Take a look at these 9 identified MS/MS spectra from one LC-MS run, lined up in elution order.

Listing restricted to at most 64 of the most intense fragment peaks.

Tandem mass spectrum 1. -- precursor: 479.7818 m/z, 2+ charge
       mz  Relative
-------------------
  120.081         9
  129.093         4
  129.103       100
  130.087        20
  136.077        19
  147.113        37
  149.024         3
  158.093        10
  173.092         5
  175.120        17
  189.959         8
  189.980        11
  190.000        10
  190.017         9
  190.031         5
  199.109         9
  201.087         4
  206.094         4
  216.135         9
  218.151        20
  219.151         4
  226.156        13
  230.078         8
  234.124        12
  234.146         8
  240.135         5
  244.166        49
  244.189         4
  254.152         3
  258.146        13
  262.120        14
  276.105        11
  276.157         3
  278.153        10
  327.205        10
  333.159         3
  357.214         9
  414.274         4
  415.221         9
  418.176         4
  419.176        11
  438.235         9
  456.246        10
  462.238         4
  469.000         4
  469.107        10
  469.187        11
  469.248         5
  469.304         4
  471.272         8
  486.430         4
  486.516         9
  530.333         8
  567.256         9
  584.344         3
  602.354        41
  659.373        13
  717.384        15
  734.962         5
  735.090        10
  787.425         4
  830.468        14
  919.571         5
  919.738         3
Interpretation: KLDPTKEK
Match probability: 0.99
Ion assignments:
mz,ion
129.103,y(1)-H2O
130.087,y(1)-NH3
147.113,y(1)
258.146,y(2)-H2O
276.157,y(2)
327.205,internal-PTK
357.214,b(3)
456.246,internal-PTKE
471.272,precursor-NH3++
584.344,y(5)-H2O
602.354,y(5)
717.384,y(6)
830.468,y(7)

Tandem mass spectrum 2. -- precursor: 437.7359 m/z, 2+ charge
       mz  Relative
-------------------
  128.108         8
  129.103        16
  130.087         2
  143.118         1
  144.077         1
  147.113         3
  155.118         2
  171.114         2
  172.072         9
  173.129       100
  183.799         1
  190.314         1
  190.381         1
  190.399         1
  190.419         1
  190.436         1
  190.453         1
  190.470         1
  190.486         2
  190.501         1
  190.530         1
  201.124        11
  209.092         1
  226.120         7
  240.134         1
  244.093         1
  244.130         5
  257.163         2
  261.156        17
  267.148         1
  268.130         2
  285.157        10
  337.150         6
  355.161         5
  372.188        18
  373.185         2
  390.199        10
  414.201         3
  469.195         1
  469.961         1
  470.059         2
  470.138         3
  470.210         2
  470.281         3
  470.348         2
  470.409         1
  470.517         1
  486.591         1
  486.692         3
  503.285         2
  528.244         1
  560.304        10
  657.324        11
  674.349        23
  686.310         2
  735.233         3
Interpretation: TVNGIENK
Match probability: 0.99
Ion assignments:
mz,ion
129.103,y(1)-H2O
130.087,y(1)-NH3
143.118,internal-GI-CO
144.077,internal-NG-CO
147.113,y(1)
171.114,internal-GI
172.072,internal-NG
173.129,a(2)
201.124,b(2)
244.093,internal-EN
244.130,y(2)-NH3
261.156,y(2)
285.157,internal-NGI
355.161,b(4)-NH3
372.188,b(4)
390.199,y(3)
414.201,internal-NGIE
503.285,y(4)
560.304,y(5)
657.324,y(6)-NH3
674.349,y(6)

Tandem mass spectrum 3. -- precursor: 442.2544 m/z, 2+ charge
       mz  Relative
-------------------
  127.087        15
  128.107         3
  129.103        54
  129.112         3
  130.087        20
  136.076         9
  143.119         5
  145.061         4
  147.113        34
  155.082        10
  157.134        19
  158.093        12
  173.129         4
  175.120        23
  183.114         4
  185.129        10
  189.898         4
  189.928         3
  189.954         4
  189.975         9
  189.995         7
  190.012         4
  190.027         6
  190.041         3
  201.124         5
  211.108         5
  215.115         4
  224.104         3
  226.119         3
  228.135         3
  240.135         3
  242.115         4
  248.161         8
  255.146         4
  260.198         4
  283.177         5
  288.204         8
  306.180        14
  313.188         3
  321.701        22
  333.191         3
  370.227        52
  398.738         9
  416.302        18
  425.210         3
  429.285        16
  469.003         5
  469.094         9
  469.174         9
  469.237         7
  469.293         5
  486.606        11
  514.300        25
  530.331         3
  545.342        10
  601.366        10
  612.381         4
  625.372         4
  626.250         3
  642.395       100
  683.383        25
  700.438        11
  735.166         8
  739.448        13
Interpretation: SGPPELRK
Match probability: 0.99
Ion assignments:
mz,ion
127.087,internal-GP-CO
129.103,y(1)-H2O
129.112,imm. R
130.087,y(1)-NH3
145.061,b(2)
147.113,y(1)
155.082,internal-GP
224.104,b(3)-H2O
242.115,b(3)
313.188,y(5)-NH3++
321.701,y(5)++
370.227,y(6)++
398.738,y(7)++
416.302,y(3)
545.342,y(4)
625.372,y(5)-NH3
642.395,y(5)
739.448,y(6)

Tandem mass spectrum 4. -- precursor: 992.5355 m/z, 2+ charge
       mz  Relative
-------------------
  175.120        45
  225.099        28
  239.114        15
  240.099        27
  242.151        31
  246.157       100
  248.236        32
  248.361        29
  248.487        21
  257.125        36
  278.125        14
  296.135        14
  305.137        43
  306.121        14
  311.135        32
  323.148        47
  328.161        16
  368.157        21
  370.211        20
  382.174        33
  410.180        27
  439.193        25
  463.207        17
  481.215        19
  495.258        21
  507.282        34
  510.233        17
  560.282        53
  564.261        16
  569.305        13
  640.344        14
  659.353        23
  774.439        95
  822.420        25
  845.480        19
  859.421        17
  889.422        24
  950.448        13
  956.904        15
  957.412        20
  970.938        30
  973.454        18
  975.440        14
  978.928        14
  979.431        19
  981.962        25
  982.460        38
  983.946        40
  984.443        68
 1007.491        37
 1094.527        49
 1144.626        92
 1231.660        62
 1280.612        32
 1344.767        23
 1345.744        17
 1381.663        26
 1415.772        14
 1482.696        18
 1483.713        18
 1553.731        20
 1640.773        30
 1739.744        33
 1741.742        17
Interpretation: LQQQAALSPTTAPAVSSVSK
Match probability: 0.90
Ion assignments:
mz,ion
242.151,b(2)
328.161,internal-QQA
370.211,b(3)
507.282,y(5)
569.305,b(5)
640.344,b(6)
774.439,y(8)
845.480,y(9)
1144.626,y(12)
1231.660,y(13)
1415.772,y(15)

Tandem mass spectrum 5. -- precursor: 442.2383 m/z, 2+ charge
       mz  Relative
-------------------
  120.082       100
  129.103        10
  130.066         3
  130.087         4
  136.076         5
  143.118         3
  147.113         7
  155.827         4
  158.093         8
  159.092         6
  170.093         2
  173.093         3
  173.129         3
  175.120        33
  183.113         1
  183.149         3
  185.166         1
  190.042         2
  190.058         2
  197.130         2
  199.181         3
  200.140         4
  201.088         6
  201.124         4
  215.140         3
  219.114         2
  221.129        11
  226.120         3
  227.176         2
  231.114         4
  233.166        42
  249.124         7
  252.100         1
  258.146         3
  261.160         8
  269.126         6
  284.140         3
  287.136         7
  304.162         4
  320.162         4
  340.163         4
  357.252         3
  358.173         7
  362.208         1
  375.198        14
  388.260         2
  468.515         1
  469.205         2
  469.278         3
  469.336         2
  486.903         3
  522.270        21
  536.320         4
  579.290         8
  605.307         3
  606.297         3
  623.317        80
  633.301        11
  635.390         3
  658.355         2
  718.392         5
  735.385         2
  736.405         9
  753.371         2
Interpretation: FLTFAER
Match probability: 0.99
Ion assignments:
mz,ion
120.082,imm. F
158.093,y(1)-NH3
173.093,internal-AE-CO
175.120,y(1)
197.130,internal-LT-H2O
201.088,internal-AE
215.140,internal-LT
219.114,internal-FA
221.129,internal-TF-CO
231.114,internal-TF-H2O
233.166,a(2)
249.124,internal-TF
261.160,b(2)
287.136,y(2)-NH3
304.162,y(2)
320.162,internal-TFA
358.173,y(3)-NH3
362.208,b(3)
375.198,y(3)
522.270,y(4)
605.307,y(5)-H2O
623.317,y(5)
718.392,y(6)-H2O
736.405,y(6)

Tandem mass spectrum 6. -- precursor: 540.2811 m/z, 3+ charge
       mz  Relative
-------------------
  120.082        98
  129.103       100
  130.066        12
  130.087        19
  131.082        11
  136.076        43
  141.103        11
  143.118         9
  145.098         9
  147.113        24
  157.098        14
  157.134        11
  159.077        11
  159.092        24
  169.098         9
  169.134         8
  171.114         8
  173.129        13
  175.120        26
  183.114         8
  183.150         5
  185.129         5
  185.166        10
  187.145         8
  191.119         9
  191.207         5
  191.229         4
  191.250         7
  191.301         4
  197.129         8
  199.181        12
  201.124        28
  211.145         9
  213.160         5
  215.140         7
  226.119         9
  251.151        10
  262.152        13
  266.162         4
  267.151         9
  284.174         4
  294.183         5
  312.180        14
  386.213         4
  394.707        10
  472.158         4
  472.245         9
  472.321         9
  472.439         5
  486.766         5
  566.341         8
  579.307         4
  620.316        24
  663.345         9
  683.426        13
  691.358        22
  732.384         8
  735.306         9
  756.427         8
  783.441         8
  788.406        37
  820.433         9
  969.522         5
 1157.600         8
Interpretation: GVSAFSTWEKELHK
Match probability: 0.90
Ion assignments:
mz,ion
120.082,imm. F
129.103,a(2)
130.087,y(1)-NH3
147.113,y(1)
157.098,b(2)
159.092,imm. W
226.119,b(3)-H2O
266.162,y(2)-H2O
267.151,y(2)-NH3
284.174,y(2)
579.307,y(9)++
783.441,y(6)
969.522,y(7)
1157.600,y(9)

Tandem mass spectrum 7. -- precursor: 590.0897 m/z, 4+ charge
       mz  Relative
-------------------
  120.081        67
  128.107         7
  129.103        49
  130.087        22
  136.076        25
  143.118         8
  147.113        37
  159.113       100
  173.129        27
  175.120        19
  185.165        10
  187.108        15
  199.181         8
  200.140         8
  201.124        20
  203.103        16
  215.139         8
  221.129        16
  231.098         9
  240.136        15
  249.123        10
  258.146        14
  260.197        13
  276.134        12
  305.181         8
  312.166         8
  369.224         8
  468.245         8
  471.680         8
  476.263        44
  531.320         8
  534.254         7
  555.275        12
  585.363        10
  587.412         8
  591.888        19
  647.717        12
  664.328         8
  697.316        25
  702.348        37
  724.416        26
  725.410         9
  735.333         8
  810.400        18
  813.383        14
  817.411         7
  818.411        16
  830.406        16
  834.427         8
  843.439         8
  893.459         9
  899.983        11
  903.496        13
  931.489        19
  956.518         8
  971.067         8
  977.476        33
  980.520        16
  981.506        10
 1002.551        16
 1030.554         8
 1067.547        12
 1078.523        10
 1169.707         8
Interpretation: SVTESGNKKEKPGSEVLTLLLK
Match probability: 0.90
Ion assignments:
mz,ion
129.103,y(1)-H2O
130.087,y(1)-NH3
147.113,y(1)
159.113,a(2)
187.108,b(2)
260.197,y(2)
585.363,y(11)++
587.412,y(5)
647.717,y(18)+++
724.416,y(20)+++
903.496,a(9)
931.489,b(9)
971.067,y(18)++
1169.707,y(11)
Another precursor seems to contribute: VTFQFSYGTK, 2+, precursor 589.30. Ions: b(2) 201.124, y(3) 305.181, y(4) 468.245, y(5) 555.275, y(6) 702.348, y(7) 830.406, y(8) 977.476, y(9) 1078.523

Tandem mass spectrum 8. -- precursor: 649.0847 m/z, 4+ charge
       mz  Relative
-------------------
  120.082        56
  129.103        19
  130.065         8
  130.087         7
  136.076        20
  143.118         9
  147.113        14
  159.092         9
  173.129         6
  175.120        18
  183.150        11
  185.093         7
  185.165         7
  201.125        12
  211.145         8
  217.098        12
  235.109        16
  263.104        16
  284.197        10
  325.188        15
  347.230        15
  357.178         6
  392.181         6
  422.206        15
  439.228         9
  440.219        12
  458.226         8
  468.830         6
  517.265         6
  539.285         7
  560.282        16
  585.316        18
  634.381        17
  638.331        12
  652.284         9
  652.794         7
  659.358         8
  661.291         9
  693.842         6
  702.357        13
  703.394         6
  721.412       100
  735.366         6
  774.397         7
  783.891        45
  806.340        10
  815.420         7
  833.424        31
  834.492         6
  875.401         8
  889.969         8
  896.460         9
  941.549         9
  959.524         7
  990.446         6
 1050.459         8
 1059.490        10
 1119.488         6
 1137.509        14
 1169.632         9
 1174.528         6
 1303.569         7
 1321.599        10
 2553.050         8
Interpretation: FDGSENRPFSPSPLNNISSTVTVK
Match probability: 0.90
Ion assignments:
mz,ion
120.082,imm. F
129.103,y(1)-H2O
130.087,y(1)-NH3
147.113,y(1)
235.109,a(2)
263.104,b(2)
325.188,internal-PLN
347.230,y(3)
439.228,internal-PLNN
634.381,y(6)
652.284,b(12)-H2O++
661.291,b(12)++
703.394,y(7)-H2O
721.412,y(7)
806.340,b(7)
834.492,y(8)
1050.459,b(9)
1119.488,b(10)-H2O
1137.509,b(10)
1303.569,b(12)-H2O
1321.599,b(12)

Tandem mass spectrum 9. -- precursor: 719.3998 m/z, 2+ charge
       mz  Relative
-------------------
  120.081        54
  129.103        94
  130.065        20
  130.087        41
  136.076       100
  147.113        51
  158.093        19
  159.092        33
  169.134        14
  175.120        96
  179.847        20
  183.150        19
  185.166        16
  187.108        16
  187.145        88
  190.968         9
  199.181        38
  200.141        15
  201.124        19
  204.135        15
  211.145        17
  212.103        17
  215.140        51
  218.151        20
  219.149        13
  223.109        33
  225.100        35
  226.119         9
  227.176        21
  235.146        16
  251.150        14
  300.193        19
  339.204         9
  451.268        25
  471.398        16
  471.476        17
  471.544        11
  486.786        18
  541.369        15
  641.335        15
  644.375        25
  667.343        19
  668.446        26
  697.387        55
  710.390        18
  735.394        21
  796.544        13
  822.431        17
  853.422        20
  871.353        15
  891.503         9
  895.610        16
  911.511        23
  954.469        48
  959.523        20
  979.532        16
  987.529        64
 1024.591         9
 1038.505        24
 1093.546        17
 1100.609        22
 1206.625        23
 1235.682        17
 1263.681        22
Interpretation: TLLRTWSELYR
Match probability: 0.99
Ion assignments:
mz,ion
136.076,imm. Y
158.093,y(1)-NH3
159.092,imm. W
175.120,y(1)
187.145,a(2)
215.140,b(2)
451.268,y(3)
667.343,y(5)
710.390,precursor-H2O++
853.422,y(6)
954.469,y(7)
987.529,b(8)
1093.546,y(8)-NH3
1100.609,b(9)
1206.625,y(9)-NH3
1235.682,a(10)
1263.681,b(10)

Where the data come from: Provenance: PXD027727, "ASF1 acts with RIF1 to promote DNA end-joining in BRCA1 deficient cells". Species: Homo sapiens. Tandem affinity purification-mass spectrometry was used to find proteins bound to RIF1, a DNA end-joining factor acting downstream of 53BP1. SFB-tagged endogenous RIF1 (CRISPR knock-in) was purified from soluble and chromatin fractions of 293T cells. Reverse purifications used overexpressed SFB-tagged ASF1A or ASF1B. Proteins were subjected to digestion with trypsin. Instrument: Q Exactive HF, HCD.